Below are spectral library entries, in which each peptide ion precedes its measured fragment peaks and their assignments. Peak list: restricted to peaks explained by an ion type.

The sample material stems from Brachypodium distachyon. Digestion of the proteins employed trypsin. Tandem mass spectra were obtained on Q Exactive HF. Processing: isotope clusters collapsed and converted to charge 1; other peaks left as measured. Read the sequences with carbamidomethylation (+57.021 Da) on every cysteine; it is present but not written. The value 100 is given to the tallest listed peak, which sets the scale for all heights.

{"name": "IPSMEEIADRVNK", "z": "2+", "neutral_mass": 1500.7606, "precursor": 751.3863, "ions": [[129.10,26,"y1-H2O"],[130.09,10,"y1-NH3"],[147.11,15,"y1"],[157.10,7,"int. PS-CO"],[167.08,5,"int. PS-H2O"],[183.15,24,"a2"],[185.09,16,"int. PS"],[185.13,5,"int. IA"],[211.14,19,"b2"],[219.08,2,"int. SM"],[244.13,4,"y2-NH3"],[261.16,15,"y2"],[280.17,5,"b3-H2O"],[298.12,6,"int. PSM-H2O"],[298.18,13,"b3"],[316.13,8,"int. PSM"],[401.22,3,"a4"],[429.22,3,"b4"],[445.18,13,"int. PSME"],[516.33,20,"y4"],[530.26,3,"a5"],[558.26,5,"b5"],[602.80,3,"y10++"],[631.35,12,"y5"],[685.84,6,"y12-H2O++"],[686.34,8,"y12-NH3++"],[687.30,16,"b6"],[702.39,35,"y6"],[815.47,21,"y7"],[944.52,21,"y8"],[1073.55,26,"y9"],[1204.59,13,"y10"],[1291.64,49,"y11"],[1388.68,93,"y12"],[1501.76,100,"prec"]]}
Confidence: high, 99%